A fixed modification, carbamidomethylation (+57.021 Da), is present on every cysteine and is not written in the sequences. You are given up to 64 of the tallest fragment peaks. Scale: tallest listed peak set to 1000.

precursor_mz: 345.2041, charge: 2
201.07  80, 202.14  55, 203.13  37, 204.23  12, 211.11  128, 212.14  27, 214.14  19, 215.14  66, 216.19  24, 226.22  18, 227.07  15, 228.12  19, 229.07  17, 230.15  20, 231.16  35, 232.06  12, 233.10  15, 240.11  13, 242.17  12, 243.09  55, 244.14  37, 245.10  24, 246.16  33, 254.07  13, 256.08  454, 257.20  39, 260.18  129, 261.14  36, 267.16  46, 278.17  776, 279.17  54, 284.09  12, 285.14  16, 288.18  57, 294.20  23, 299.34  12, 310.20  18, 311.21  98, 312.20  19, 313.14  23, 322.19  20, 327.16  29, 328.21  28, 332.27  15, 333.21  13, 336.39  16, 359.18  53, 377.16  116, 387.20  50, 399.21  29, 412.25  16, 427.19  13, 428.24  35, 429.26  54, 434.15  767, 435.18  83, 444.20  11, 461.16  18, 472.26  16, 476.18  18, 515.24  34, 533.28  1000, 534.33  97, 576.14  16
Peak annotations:
y2 278.17
y3 377.16
y4 434.15
y5 533.28
b3 256.08
b4 313.14
y2-H2O 260.18
y3-H2O 359.18
y4 isotope 435.18
y5 isotope 534.33
Peptide: GVVGVMK
Reliability: 98%
PTMs: none | Molecular formula: C30H56N8O8S | Monoisotopic mass: 688.3942 Da | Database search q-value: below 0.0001 | Precursor neutral mass: 688.394 Da | Order not fixed by the main ion series: G1-V2, M6-K7

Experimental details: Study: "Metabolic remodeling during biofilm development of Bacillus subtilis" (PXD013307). Taxonomy: Bacillus subtilis subsp. subtilis NCIB 3610 = ATCC 6051 = DSM 10. Proteins were digested with trypsin. Note that fragmentation was by HCD. Fragment masses are of low resolution, good to about 0.5 m/z.